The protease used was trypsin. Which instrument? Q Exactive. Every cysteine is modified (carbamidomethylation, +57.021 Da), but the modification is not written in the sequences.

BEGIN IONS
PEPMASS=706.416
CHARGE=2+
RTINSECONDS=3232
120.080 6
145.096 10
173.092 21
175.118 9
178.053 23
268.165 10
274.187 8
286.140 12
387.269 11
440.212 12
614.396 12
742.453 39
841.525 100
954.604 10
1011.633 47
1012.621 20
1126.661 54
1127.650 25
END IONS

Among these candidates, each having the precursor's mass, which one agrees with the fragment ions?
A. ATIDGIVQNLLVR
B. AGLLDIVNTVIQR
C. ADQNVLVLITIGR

A; ATIDGIVQNLLVR. Matching the b and y ions to the spectrum gives 10 for A, 1 for B and 1 for C.

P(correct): 99%
What each peak is: 145.10 is a2; 173.09 is b2; 175.12 is y1; 268.17 is b3-H2O; 274.19 is y2; 286.14 is IDG internal; 387.27 is y3; 440.21 is b5-H2O; 614.40 is y5; 742.45 is y6; 841.53 is y7; 954.60 is y8; 1011.63 is y9; 1126.66 is y10